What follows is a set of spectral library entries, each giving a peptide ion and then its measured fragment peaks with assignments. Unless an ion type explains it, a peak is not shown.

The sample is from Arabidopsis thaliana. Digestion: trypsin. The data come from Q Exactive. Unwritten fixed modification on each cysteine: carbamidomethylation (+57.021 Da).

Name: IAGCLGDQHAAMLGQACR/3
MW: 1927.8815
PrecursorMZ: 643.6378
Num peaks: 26
133.044 23 Imm-C(cam)
157.134 82 a2
175.120 24 y1
185.129 61 b2
218.061 26 internal-GC
242.151 10 b3
289.098 27 internal-AGC
402.180 12 b4
406.186 16 y3
534.245 11 y4
557.766 17 y10++
591.269 82 y5
704.353 51 y6
707.822 31 y13++
764.367 26 y14++
835.396 58 y7
844.375 10 y15++
864.383 12 y16-NH3++
872.892 63 y16++
906.433 100 y8
908.416 65 y17++
977.470 97 y9
1114.529 47 y10
1225.560 15 b12
1242.591 14 y11
1414.632 19 y13
Reliability: 99%

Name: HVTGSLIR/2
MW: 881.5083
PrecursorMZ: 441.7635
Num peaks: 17
158.093 1 y1-NH3
175.120 16 y1
209.141 77 a2
228.100 1 internal-TGS-H2O
237.136 35 b2
246.108 3 internal-TGS
271.178 4 y2-NH3
359.193 3 internal-TGSL
384.260 1 y3-NH3
432.758 2 precursor-H2O++
545.344 12 y5
628.377 4 y6-H2O
629.368 3 y6-NH3
646.392 100 y6
727.448 3 y7-H2O
728.436 1 y7-NH3
745.461 44 y7
Reliability: 99%

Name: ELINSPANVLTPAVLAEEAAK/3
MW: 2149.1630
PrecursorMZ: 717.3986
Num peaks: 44
129.103 6 y1-H2O
141.103 17 internal-PA-CO
147.113 7 y1
169.098 40 internal-PA
185.166 18 internal-VL-CO
202.083 7 internal-NS
213.161 10 internal-VL
215.140 38 a2
218.151 7 y2
225.125 6 b2-H2O
228.135 8 internal-IN
243.135 28 b2
268.167 23 internal-PAV
270.146 7 internal-TPA
283.142 22 internal-PAN
289.188 9 y3
314.209 6 internal-VLT
330.131 6 internal-AEE
338.210 6 b3-H2O
370.173 7 internal-NSPA
381.252 8 internal-PAVL
382.210 15 internal-PANV
418.232 10 y4
499.782 22 y10++
539.284 12 b5-H2O
547.276 15 y5
557.295 10 b5
596.345 6 internal-PANVLT
618.313 38 y6
725.387 6 b7
731.398 40 y7
788.449 6 y16-H2O++
821.422 7 b8-H2O
822.407 10 b8-NH3
830.467 29 y8
839.429 22 b8
901.505 20 y9
920.490 15 b9-H2O
921.481 16 b9-NH3
938.500 22 b9
998.557 100 y10
1099.606 29 y11
1194.678 7 y12-H2O
1212.693 9 y12
Reliability: 99%

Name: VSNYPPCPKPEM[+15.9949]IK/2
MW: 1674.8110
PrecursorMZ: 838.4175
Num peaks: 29
129.103 17 y1-H2O
130.087 5 y1-NH3
136.077 21 Imm-Y
147.113 14 y1
159.113 4 a2
187.110 4 b2
202.083 9 internal-SN
226.156 5 internal-PK
283.142 26 b3-H2O
301.152 48 b3
355.146 9 internal-PPC
365.149 4 internal-SNY
407.236 3 y3
436.220 33 a4
464.215 13 b4
558.288 9 y9++
569.334 11 y5-CH4SO
574.813 50 y10-CH4SO++
580.293 20 internal-PPCPK
606.812 100 y10++
633.331 24 y5
688.346 6 y11++
794.482 5 y7-CH4SO
806.414 19 precursor-CH4SO++
858.481 26 y7
1051.569 22 y9-CH4SO
1115.566 36 y9
1148.617 73 y10-CH4SO
1212.616 86 y10
Reliability: 99%

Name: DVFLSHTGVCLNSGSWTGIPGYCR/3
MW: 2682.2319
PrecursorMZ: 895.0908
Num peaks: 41
120.082 13 Imm-F
136.076 5 Imm-Y
159.093 16 Imm-W
175.120 10 y1
187.109 7 a2
202.083 2 internal-NS
211.145 2 internal-IP
215.104 5 b2
225.101 1 internal-SH
246.126 3 internal-CL-CO
274.123 1 internal-CL
288.134 1 internal-WT
326.649 12 y5++
335.149 1 y2
362.174 6 b3
555.238 7 y4
562.286 1 b5
635.261 10 y5-NH3
652.291 100 y5
699.347 3 b6
765.367 5 y6
779.347 1 b15-NH3++
800.394 5 b7
822.398 29 y7
839.407 1 b8-H2O
857.417 3 b8
872.408 2 b16-NH3++
923.444 22 y8
956.488 11 b9
1109.526 7 y9
1116.522 8 b10
1196.549 5 y10
1229.603 7 b11
1253.576 5 y11
1340.601 3 y12
1343.648 7 b12
1430.672 1 b13
1454.647 3 y13
1469.701 2 b14-H2O
1556.714 5 b15-H2O
1574.728 4 b15
Reliability: 99%